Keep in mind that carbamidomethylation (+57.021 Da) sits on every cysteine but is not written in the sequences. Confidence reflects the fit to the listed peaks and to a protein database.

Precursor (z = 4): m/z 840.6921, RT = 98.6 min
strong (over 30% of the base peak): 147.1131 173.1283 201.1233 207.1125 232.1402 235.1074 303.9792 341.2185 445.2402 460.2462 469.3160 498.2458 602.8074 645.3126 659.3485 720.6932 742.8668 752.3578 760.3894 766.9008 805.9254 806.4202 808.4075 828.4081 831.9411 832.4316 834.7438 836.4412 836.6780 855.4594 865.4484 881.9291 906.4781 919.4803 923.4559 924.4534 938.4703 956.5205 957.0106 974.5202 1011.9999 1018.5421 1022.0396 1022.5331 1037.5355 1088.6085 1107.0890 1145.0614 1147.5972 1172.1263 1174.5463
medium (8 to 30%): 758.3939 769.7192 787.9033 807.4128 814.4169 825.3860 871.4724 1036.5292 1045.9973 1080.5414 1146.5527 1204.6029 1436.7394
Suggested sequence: VIHDHFGIVEGLMTTVHAITATQKTVDGPSGK
Match probability: 90%
Close rivals: none
PTMs: none
Formula: C148H239N41O46S
Theoretical neutral mass: 3358.7344 Da
Precursor error: +1.5 ppm
Explained intensity: 32%
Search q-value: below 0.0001
From protein: Glyceraldehyde-3-phosphate dehydrogenase (GAPDH, P10096)
Location: 161-192
Order not shown by the fragments: V1-I8, H17-K24, V26-D27, G28-G31
Peak assignments:
- y1, 147.1131
- y5, 445.2402
- y7, 659.3485
- y8, 760.3894
- y16(2+), 805.9254
- y17(2+), 855.4594
- y19(2+), 956.5205
- y20(2+), 1022.0396
- y22(2+), 1107.0890
- y24(3+), 814.4169
- b8, 919.4803
- b8(2+), 460.2462
- b9, 1018.5421
- b10, 1147.5972
- b11, 1204.6029
- b11(2+), 602.8074
- p-NH3(4+), 836.4412
- y16(2+) M+1, 806.4202
- y20(2+) M+1, 1022.5331

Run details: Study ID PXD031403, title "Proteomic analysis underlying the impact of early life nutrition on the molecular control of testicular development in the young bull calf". Source species: Bos taurus. The protein sample was treated with trypsin for digestion. Fragmentation: HCD; instrument: Q Exactive.